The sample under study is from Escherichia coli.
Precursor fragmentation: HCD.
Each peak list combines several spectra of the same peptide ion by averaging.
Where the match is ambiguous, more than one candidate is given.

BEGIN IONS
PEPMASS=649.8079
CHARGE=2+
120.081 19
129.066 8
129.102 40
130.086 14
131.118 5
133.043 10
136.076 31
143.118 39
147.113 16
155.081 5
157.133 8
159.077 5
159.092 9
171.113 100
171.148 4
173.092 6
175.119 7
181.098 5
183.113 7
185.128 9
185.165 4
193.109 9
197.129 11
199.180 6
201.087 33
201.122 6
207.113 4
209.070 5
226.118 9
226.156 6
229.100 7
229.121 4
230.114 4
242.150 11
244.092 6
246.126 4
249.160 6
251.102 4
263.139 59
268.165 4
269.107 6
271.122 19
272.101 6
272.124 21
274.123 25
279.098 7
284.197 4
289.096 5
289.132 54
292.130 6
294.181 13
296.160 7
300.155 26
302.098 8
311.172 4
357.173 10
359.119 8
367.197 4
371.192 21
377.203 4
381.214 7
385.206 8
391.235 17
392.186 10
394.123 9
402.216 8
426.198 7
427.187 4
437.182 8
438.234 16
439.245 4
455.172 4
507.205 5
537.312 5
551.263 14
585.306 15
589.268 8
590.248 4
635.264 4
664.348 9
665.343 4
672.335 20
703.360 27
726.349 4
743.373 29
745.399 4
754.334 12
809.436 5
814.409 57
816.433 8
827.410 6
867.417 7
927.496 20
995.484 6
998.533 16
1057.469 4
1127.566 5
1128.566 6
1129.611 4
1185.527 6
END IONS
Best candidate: LGADDYLC(+57.02)KPF (99%)
Mods: carbamidomethylation on C8
Elemental formula: C59H87N13O18S
Theoretical neutral mass: 1297.6013 Da
Species: Escherichia coli
Order not fixed by the main ion series: P10-F11
Assigned peaks:
263.139,y2
391.235,y3
551.263,y4
664.348,y5
827.410,y6
1057.469,y8
1185.527,y10
171.113,b2
242.150,b3
357.173,b4
635.264,b6
143.118,a2
244.092,GAD internal
302.098,ADD internal
359.119,GADD internal
392.186,DYL internal
394.123,DDY internal
402.216,LC(+57.02)K internal
437.182,YLC(+57.02) internal
507.205,DDYL internal
120.081,immonium F
133.043,immonium C(cam)
136.076,immonium Y
665.343,y5 M+1